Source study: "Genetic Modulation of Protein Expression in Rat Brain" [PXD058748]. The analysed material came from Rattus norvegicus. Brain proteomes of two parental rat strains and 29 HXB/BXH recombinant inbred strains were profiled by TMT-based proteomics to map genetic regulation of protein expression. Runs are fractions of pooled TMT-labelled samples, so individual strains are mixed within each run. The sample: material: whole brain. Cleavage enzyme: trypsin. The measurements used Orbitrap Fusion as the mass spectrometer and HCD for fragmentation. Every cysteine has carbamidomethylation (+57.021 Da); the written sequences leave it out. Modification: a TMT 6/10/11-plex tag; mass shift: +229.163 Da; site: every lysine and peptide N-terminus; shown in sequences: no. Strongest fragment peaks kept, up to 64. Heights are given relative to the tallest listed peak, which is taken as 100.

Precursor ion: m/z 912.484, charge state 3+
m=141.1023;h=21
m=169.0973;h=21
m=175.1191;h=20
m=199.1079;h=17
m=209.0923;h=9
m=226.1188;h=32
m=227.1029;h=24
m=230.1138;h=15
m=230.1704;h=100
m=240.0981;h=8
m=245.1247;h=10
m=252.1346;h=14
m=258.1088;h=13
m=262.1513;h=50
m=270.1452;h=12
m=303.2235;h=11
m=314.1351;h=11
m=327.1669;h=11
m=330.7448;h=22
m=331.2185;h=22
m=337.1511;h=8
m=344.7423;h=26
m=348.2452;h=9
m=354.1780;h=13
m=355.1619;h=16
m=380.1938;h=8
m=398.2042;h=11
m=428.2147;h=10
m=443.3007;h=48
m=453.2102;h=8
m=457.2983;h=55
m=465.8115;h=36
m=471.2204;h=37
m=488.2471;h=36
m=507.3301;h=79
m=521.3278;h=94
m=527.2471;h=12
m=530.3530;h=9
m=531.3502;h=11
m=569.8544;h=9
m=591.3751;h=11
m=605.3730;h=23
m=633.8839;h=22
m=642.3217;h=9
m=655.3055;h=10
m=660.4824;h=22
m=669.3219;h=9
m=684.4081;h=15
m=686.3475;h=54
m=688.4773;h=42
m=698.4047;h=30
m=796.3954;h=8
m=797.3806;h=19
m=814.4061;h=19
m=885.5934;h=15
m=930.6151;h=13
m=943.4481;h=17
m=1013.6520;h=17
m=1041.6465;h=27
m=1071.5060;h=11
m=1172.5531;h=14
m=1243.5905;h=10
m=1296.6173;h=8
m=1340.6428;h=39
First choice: TKPQQPAGEPATQEQPTPESR (99%)
PTMs: only the fixed ones
Chemical formula: C111[13C]8H193N31[15N]2O40
Intensity explained: 78%
Bonds covered: 17 of 20
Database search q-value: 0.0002
Source protein: Rabphilin-3A (Rph3a, P47709)
Observed mass: 2734.430 Da
Stretches of unproven order: P3-Q4, P16-T17, P18-E19
Peak annotations: 230.1704: intact tag, 521.3278: b5++, 457.2983: b4++, 686.3475: y6, 262.1513: y2, 688.4773: b2, 1340.6428: y12, 471.2204: y4-NH3, 488.2471: y4, 226.1188: internal PQ, 698.4047: b9++, 1041.6465: b5, 344.7423: b2++, 227.1029: internal EP, 605.3730: b7++, 660.4824: a2, 331.2185: b1, 633.8839: b8++, 141.1023: internal PA-CO, 169.0973: internal PA, 175.1191: y1, 797.3806: y7-NH3, 814.4061: y7, 199.1079: internal PT, 1013.6520: a5, 943.4481: y8, 355.1619: internal EQP, 230.1138: internal TQ, 1172.5531: y10, 252.1346: internal PAT-H2O, 258.1088: internal QE, 354.1780: internal PQQ, 270.1452: internal PAT, 527.2471: y9-H2O++, 327.1669: internal QPT, 1071.5060: y9, 398.2042: internal PATQ, 303.2235: a1, 314.1351: internal PES, 1243.5905: y11, 245.1247: y2-NH3, 655.3055: internal PATQEQ, 209.0923: internal EP-H2O, 569.8544: b6++, 669.3219: y6-NH3, 240.0981: internal QE-H2O, 337.1511: internal EQP-H2O, 796.3954: y7-H2O